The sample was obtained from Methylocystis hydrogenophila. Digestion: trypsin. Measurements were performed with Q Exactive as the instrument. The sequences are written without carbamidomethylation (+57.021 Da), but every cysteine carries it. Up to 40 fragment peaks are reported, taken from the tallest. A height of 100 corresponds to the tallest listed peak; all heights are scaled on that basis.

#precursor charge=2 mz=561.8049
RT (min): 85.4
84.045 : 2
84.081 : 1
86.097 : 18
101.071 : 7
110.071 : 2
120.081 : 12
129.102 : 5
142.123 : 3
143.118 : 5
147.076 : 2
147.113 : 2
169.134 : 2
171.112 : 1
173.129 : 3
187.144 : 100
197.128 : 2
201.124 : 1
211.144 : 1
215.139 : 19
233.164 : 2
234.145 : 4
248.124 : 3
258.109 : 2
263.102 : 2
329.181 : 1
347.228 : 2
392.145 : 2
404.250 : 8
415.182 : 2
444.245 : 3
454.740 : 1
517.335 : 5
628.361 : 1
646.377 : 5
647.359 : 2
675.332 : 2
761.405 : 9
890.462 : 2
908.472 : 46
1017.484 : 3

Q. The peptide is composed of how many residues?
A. Peptide length = 10 residues.

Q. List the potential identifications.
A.
1. TIFDELGLSK: secure, 99%

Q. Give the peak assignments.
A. 84.045 = E-H2O immonium, 84.081 = K-NH3 immonium, 86.097 = L/I immonium, 120.081 = F immonium, 129.102 = y1-H2O, 143.118 = internal LG-CO, 147.113 = y1, 171.112 = internal LG, 173.129 = internal LS-CO, 187.144 = a2, 197.128 = b2-H2O, 201.124 = internal LS, 215.139 = b2, 234.145 = y2, 263.102 = internal FD, 347.228 = y3, 392.145 = internal FDE, 404.250 = y4, 415.182 = internal DELG, 454.740 = y8++, 517.335 = y5, 628.361 = y6-H2O, 646.377 = y6, 761.405 = y7, 890.462 = y8-H2O, 908.472 = y8

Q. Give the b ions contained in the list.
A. b2.

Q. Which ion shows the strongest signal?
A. The peak at m/z 187.144 is the ion a2, which here means the first 2 residues (TI), charge 1+, minus CO.